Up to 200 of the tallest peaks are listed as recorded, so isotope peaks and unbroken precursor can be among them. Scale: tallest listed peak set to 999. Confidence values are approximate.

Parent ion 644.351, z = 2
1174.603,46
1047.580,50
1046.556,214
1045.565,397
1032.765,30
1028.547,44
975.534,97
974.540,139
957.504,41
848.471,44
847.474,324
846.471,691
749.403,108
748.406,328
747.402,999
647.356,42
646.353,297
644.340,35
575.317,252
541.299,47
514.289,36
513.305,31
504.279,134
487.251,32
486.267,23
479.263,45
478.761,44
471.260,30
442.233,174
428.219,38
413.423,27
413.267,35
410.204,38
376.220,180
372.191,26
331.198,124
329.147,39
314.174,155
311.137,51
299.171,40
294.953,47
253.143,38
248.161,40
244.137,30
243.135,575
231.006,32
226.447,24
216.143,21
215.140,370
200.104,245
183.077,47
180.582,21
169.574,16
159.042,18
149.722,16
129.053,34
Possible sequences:
1) LEAQVTAAQGATK, probability 99%
Modifications: none
Formula: C54H94N16O20
Monoisotopic mass: 1286.6830 Da
Share of listed intensity explained: 83%
Backbone bonds with an ion: 10 of 12
Protein: Protein FAM9A (FAM9A, Q8IZU1)
Organism: Homo sapiens
Matched peaks: 747.402: y8, 846.471: y9, 243.135: b2, 1045.565: y11, 215.140: a2, 748.406: y8 13C, 847.474: y9 13C, 646.353: y7, 575.317: y6, 200.104: internal AQ, 376.220: y4, 442.233: b4, 314.174: b3, 504.279: y5, 749.403: y8 13C2, 311.137: internal EAQ-H2O, 541.299: b5, 1174.603: y12, 479.263: y10-H2O 2+ 13C, 478.761: y10-H2O 2+, 848.471: y9 13C2, 1028.547: y11-NH3, 647.356: y7 13C, 957.504: y10-NH3, 299.171: internal AQV, 248.161: y2, 329.147: internal EAQ, 487.251: y5-NH3, 513.305: a5, 244.137: b2 13C, 372.191: internal TAAQ, 486.267: y5-H2O, 216.143: a2 13C

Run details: Species of origin: Homo sapiens. The fragmentation method was HCD.